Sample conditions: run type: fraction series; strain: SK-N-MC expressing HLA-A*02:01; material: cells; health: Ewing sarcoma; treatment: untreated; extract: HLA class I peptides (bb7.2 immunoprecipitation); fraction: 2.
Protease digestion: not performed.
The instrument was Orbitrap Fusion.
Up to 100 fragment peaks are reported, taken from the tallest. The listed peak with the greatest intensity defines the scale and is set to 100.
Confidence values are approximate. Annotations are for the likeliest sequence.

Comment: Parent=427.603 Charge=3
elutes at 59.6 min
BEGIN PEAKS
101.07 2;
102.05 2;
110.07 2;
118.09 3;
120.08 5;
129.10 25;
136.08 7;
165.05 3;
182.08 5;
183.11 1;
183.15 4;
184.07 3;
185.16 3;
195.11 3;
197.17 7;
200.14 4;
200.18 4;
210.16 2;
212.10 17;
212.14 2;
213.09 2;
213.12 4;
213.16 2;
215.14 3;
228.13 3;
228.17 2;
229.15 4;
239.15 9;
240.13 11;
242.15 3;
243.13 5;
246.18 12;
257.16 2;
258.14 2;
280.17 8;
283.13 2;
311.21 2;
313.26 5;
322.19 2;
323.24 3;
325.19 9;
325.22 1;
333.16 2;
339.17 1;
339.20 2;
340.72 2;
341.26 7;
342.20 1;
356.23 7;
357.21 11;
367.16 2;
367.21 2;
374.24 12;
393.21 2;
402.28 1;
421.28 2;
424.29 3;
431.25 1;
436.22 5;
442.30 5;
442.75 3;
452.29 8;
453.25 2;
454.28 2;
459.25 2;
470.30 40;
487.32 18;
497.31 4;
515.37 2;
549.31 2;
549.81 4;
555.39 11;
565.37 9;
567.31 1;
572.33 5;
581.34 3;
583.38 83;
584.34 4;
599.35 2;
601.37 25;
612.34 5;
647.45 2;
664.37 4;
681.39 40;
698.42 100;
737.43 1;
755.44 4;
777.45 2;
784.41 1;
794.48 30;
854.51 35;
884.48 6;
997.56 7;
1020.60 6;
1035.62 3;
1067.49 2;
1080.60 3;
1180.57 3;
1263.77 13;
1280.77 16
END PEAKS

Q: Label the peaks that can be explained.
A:
m/z 118.09: y(1) +V
m/z 246.18: y(2) +K
m/z 374.24: y(3) +Q
m/z 487.32: y(4) +I
m/z 601.37: y(5) +N
m/z 698.42: y(6) +P
m/z 228.17: b(2) +KV
m/z 341.26: b(3) +I
m/z 470.30: b(4) +E
m/z 583.38: b(5) +L
m/z 340.72: b(6)^2 +P
m/z 794.48: b(7) +N
m/z 454.28: b(8)^2 +I
m/z 1035.62: b(9) +Q
m/z 229.15: y(2)-NH3
m/z 356.23: y(3)-H2O
m/z 357.21: y(3)-NH3
m/z 584.34: y(5)-NH3
m/z 681.39: y(6)-NH3
m/z 210.16: b(2)-H2O
m/z 323.24: b(3)-H2O
m/z 452.29: b(4)-H2O
m/z 565.37: b(5)-H2O
m/z 777.45: b(7)-NH3
m/z 200.18: a(2)
m/z 313.26: a(3)
m/z 442.30: a(4)
m/z 555.39: a(5)
m/z 185.16: int(VI-CO)
m/z 200.14: int(NI-CO)
m/z 212.10: int(PN)
m/z 213.16: int(VI)
m/z 215.14: int(IE-CO)
m/z 228.13: int(NI)
m/z 242.15: int(IQ)
m/z 243.13: int(IE)
m/z 257.16: int(QK)
m/z 325.19: int(LPN)
m/z 342.20: int(VIE)
m/z 453.25: int(PNIQ)
m/z 581.34: int(PNIQK)
m/z 101.07: imm Q
m/z 102.05: imm E

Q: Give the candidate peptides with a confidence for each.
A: KVIELPNIQKV
Match probability: 99%

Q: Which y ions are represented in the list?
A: y1, y2, y3, y4, y5 and y6.

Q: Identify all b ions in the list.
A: b2, b3, b4, b5, b6, b7, b8 and b9.

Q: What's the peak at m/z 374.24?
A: At m/z 374.24: y(3), corresponding to the last 3 residues (QKV), charge 1+.

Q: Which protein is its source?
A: Ubiquitin carboxyl-terminal hydrolase 11 (USP11, P51784), residues 182 to 192.